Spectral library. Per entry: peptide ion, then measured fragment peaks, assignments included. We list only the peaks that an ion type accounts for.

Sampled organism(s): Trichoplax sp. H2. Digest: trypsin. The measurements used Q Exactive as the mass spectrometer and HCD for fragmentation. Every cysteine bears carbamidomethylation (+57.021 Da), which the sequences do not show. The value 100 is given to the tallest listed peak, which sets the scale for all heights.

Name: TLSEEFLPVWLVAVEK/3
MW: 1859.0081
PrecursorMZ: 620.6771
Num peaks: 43
129.102 9 y1-H2O
130.087 5 y1-NH3
143.118 8 internal-VA-CO
147.113 20 y1
159.091 100 W immonium
171.113 9 internal-VA
183.113 5 internal-LS-H2O
187.144 91 a2
189.087 10 internal-SE-CO
197.129 32 b2-H2O
201.124 8 internal-LS
215.138 33 b2
217.083 23 internal-SE
229.116 7 internal-VE
258.145 27 y2-H2O
259.090 7 internal-EE
272.175 10 internal-WL-CO
276.155 20 y2
277.119 6 internal-EF
284.196 6 internal-LVA
300.169 6 internal-WL
302.171 5 b3
346.125 32 internal-SEE
375.224 19 y3
383.207 12 internal-PVW
399.238 8 internal-VWL
414.240 5 y7-NH3++
422.749 6 y7++
446.259 43 y4
470.276 8 internal-WLVA
493.192 9 internal-SEEF
496.290 10 internal-LPVW
520.808 19 y9++
545.326 62 y5
658.414 48 y6
666.396 23 internal-PVWLVA
689.316 28 b6-H2O
707.327 20 b6
802.398 25 b7-H2O
820.418 11 b7
844.489 87 y7
943.559 7 y8
1040.613 40 y9
Confidence: firm

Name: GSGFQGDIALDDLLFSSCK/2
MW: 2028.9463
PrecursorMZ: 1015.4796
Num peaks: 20
177.101 9 internal-GF-CO
184.071 9 b3-H2O
205.096 8 internal-GF
307.142 13 y2
321.153 29 a4
349.149 9 b4
394.173 22 y3
481.209 40 y4
628.273 52 y5
741.357 35 y6
744.324 10 b8-H2O
832.399 9 y15-H2O++
854.439 10 y7
1084.486 46 y9
1197.583 70 y10
1268.616 100 y11
1381.694 29 y12
1496.719 22 y13
1553.753 53 y14
1664.792 7 y15-NH3
Confidence: firm